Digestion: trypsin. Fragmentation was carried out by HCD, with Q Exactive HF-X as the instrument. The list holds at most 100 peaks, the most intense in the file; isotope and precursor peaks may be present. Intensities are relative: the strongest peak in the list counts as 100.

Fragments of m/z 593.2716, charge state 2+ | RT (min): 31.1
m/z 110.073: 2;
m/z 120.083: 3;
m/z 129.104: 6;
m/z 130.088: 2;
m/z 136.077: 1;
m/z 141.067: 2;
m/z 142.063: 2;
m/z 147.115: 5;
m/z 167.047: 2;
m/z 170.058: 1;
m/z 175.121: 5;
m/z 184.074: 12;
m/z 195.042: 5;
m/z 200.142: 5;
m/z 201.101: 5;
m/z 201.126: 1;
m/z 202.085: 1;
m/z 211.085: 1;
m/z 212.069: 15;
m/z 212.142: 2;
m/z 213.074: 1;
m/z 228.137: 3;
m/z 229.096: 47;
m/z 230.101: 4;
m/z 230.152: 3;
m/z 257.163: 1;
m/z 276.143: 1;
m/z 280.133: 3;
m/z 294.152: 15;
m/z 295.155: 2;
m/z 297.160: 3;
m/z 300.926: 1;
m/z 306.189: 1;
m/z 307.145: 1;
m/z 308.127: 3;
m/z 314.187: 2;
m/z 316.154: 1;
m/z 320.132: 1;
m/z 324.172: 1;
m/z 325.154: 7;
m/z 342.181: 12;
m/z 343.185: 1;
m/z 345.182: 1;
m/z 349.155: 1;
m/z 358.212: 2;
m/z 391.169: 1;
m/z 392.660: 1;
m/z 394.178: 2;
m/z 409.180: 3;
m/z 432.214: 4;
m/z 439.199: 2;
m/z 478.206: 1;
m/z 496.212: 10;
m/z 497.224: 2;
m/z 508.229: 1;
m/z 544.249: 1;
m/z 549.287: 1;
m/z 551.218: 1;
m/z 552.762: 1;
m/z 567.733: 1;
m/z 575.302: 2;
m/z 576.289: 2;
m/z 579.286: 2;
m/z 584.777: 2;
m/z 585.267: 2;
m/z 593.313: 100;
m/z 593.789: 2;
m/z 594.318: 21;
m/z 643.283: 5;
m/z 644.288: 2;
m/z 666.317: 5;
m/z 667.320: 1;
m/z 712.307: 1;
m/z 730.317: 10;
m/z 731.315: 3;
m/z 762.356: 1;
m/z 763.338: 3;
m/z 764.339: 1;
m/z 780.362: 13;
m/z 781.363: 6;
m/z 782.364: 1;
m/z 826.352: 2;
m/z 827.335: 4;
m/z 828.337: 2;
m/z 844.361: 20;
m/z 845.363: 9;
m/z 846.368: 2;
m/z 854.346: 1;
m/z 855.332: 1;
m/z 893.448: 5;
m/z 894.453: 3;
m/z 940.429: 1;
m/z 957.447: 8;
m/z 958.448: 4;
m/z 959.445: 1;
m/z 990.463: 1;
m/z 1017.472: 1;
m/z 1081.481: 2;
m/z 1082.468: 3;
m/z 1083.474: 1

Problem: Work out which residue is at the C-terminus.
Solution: Lysine, K.

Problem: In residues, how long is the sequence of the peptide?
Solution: 10 residues long.

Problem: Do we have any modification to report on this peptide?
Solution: The answer is yes: oxidation on M9.

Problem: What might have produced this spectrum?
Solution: NNINSFSDM(+15.99)K
Assignment confidence: secure, 99%
Other candidates: -

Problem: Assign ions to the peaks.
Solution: immonium F 120.083 | y1-H2O 129.104 | y1-NH3 130.088 | y1 147.115 | internal-NS-H2O 184.074 | internal-NI-CO 200.142 | a2 201.101 | internal-NS 202.085 | b2-H2O 211.085 | b2-NH3 212.069 | b2-NH3 M+1 213.074 | internal-NI 228.137 | b2 229.096 | b2 M+1 230.101 | y2-CH4SO 230.152 | y2-H2O 276.143 | y2 294.152 | y2 M+1 295.155 | a3 314.187 | b3-H2O 324.172 | b3-NH3 325.154 | b3 342.181 | b3 M+1 343.185 | y3-CH4SO 345.182 | internal-NSF 349.155 | y3-H2O 391.169 | y3 409.180 | y4-CH4SO 432.214 | b4-NH3 439.199 | y4-H2O 478.206 | y4 496.212 | y5-CH4SO 579.286 | y5 643.283 | y5 M+1 644.288 | y6-CH4SO 666.317 | y6-CH4SO M+1 667.320 | y6-H2O 712.307 | y6 730.317 | y6 M+1 731.315 | y7-CH4SO 780.362 | y7-CH4SO M+1 781.363 | y7-CH4SO M+2 782.364 | y7-H2O 826.352 | y7-NH3 827.335 | y7-NH3 M+1 828.337 | y7 844.361 | y7 M+1 845.363 | y7 M+2 846.368 | y8-CH4SO 893.448 | y8-CH4SO M+1 894.453 | y8 957.447 | y8 M+1 958.448 | y8 M+2 959.445

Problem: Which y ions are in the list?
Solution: y1, y2, y3, y4, y5, y6, y7 and y8.

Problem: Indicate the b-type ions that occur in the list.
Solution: b2 and b3.

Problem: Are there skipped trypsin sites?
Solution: No, none.